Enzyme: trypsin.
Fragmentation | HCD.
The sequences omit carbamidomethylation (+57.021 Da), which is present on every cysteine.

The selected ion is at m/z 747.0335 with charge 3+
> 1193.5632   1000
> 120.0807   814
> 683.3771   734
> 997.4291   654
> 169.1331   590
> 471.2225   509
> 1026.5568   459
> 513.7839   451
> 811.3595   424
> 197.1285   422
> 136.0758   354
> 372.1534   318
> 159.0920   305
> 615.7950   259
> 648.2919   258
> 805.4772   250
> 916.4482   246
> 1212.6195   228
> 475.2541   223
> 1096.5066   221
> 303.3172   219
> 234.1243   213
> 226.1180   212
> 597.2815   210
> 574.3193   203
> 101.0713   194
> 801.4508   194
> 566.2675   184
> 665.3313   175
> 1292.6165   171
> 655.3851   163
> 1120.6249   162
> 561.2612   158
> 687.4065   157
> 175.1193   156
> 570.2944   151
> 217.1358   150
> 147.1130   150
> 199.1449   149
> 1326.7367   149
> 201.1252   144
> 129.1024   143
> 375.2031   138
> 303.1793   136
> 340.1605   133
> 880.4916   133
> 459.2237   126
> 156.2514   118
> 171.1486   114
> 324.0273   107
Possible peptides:
1. SSITDVCLAVPVWYSEEQR, probability 90%
Mods: only the fixed ones
Elemental formula: C98H151N25O33S
Calculated mass: 2238.0627 Da
Mass error: +7.1 ppm
Backbone bonds with an ion: 9 of 18
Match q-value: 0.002
Measured neutral mass: 2238.079 Da
Order not shown by the fragments: S1-A9
Labelled peaks:
> 1193.5632   1000 "y9"
> 120.0807   814 "n/a"
> 683.3771   734 "n/a"
> 997.4291   654 "y7"
> 169.1331   590 "n/a"
> 471.2225   509 "n/a"
> 1026.5568   459 "n/a"
> 513.7839   451 "n/a"
> 811.3595   424 "y6"
> 197.1285   422 "n/a"
> 136.0758   354 "imm. Y"
> 372.1534   318 "n/a"
> 159.0920   305 "imm. W"
> 615.7950   259 "n/a"
> 648.2919   258 "y5"
> 805.4772   250 "n/a"
> 916.4482   246 "n/a"
> 1212.6195   228 "n/a"
> 475.2541   223 "n/a"
> 1096.5066   221 "y8"
> 303.3172   219 "n/a"
> 234.1243   213 "n/a"
> 226.1180   212 "n/a"
> 597.2815   210 "y9²⁺"
> 574.3193   203 "n/a"
> 101.0713   194 "imm. Q"
> 801.4508   194 "n/a"
> 566.2675   184 "n/a"
> 665.3313   175 "n/a"
> 1292.6165   171 "y10"
> 655.3851   163 "n/a"
> 1120.6249   162 "n/a"
> 561.2612   158 "y4"
> 687.4065   157 "n/a"
> 175.1193   156 "y1"
> 570.2944   151 "n/a"
> 217.1358   150 "n/a"
> 147.1130   150 "n/a"
> 199.1449   149 "n/a"
> 1326.7367   149 "n/a"
> 201.1252   144 "n/a"
> 129.1024   143 "n/a"
> 375.2031   138 "n/a"
> 303.1793   136 "y2"
> 340.1605   133 "n/a"
> 880.4916   133 "n/a"
> 459.2237   126 "n/a"
> 156.2514   118 "n/a"
> 171.1486   114 "n/a"
> 324.0273   107 "n/a"